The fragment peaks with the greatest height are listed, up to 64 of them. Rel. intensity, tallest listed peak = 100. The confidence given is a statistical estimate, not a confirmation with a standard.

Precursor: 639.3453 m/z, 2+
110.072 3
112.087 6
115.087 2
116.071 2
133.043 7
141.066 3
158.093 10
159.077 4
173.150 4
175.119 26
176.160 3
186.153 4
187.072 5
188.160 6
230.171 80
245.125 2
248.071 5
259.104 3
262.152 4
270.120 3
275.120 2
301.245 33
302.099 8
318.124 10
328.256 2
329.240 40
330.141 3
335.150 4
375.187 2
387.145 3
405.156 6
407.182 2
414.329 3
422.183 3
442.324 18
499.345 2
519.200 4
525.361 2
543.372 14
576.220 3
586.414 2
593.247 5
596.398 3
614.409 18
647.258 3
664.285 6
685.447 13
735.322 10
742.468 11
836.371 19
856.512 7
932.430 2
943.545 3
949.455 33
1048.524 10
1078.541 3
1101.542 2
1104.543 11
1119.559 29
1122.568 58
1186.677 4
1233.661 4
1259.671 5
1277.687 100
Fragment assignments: 112.09 -> Imm-R-NH3; 133.04 -> Imm-C(cam); 158.09 -> y1-NH3; 175.12 -> y1; 230.17 -> whole tag; 248.07 -> SC[+57.0215] internal; 259.10 -> GNS internal; 301.25 -> a1; 318.12 -> y2-NH3; 329.24 -> b1; 330.14 -> AGNS internal; 335.15 -> y2; 405.16 -> y3-NH3; 414.33 -> a2; 422.18 -> y3; 442.32 -> b2; 519.20 -> y4-NH3; 525.36 -> b3-H2O; 543.37 -> b3; 576.22 -> y5-NH3; 586.41 -> a4; 593.25 -> y5; 596.40 -> b4-H2O; 614.41 -> b4; 647.26 -> y6-NH3; 664.29 -> y6; 685.45 -> b5; 735.32 -> y7; 742.47 -> b6; 836.37 -> y8; 856.51 -> b7; 932.43 -> y9-NH3; 943.55 -> b8; 949.46 -> y9; 1277.69 -> precursor
Top hit: [+229.1629]-VLTAAGNSC[+57.0215]R - 99%
Modifications: a TMT 6/10/11-plex tag on the N-terminus and carbamidomethylation on C9; Calculated monoisotopic mass: 1276.6761 Da; Mass error: -0.0 ppm; Explained intensity: 73%; Cleavages seen: 9 of 9

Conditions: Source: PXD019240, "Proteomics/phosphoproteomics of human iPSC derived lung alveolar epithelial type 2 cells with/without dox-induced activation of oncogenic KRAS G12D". The sample derives from Homo sapiens. Experimental condition: strain: iPSC line with NKX2-1 GFP and SFTPC tdTomato reporters; material: iPSC-derived alveolar epithelial type 2 cells; genotype: doxycycline-inducible KRAS G12D in AAVS1; extract: whole proteome; tmt mix: doxycycline vs vehicle. Proteolysis: trypsin. Analysis was carried out on Q Exactive HF-X. Peaks come from MaxQuant's processed lists, in which most multiply charged fragments are given as 1+.